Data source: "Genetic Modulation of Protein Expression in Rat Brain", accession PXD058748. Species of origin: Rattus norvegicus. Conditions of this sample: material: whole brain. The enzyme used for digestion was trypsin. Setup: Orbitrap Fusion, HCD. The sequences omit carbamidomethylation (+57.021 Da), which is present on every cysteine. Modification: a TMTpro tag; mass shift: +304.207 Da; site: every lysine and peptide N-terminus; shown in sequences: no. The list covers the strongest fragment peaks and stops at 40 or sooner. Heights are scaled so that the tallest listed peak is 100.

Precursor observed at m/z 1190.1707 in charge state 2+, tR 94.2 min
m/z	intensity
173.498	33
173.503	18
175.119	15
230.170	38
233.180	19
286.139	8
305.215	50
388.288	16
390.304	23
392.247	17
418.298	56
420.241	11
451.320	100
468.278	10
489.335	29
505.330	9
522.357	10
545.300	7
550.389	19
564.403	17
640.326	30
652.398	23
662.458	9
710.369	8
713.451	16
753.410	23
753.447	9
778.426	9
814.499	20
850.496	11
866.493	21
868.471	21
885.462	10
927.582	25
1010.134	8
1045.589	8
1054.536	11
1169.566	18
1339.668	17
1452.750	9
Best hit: IAYTDADDVAILTYVK, confident, 99%
PTMs: only the fixed ones
Formula: C97[13C]14H177N19[15N]4O33
Monoisotopic mass: 2378.3230 Da
Precursor error: +1.6 ppm
Bond coverage: 13 of 15
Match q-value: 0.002
From protein: Telomeric repeat-binding factor 2-interacting protein 1 (Terf2ip, Q5EAN7)
Location: 131-146
Observed mass: 2378.327 Da
Peaks accounted for: [(286.14, "DVA internal"), (305.22, "intact tag"), (390.30, "a1"), (418.30, "b1"), (451.32, "y1"), (489.34, "b2"), (550.39, "y2"), (652.40, "b3"), (713.45, "y3"), (753.45, "b4"), (814.50, "y4"), (868.47, "b5"), (927.58, "y5"), (1054.54, "b7"), (1169.57, "b8"), (1339.67, "b10"), (1452.75, "b11")]